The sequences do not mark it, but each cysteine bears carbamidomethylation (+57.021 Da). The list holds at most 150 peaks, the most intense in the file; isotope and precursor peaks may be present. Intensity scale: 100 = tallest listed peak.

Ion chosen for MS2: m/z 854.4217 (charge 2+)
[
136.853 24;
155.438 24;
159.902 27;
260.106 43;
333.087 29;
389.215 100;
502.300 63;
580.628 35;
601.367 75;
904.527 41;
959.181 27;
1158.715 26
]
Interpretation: VCGDSDK(ac)GFVVINQK 90%
Molecular formula: C73H118N20O25S
Calculated monoisotopic mass: 1706.8298 Da
Precursor mass error: -0.5 ppm
Bond coverage: 5 of 14
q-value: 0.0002
Protein match: T-complex protein 1 subunit zeta (Cct6a, P80317)
Location: 281-295
Organism: Mus musculus
Observed mass: 1706.829 Da
Annotation: 389.215 y3 | 502.300 y4 | 601.367 y5 | 904.527 y8 | 260.106 b2 | 333.087 int(CGD)

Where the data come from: Sample organism: Mus musculus. The study follows how protein lysine acetylation changes during differentiation of mouse 3T3-L1 preadipocytes into mature adipocytes. Cells were sampled at the start of differentiation (day 0), an intermediate stage (day 5) and a terminal stage (day 10) in triplicate, and acetylated peptides were enriched and quantified label-free. Sample conditions: strain: 3T3-L1; material: differentiating adipocyte cells; extract: acetyl-lysine peptide immunoaffinity enrichment. The proteins had been digested by trypsin. The mass spectrometer used for acquisition was Q Exactive HF.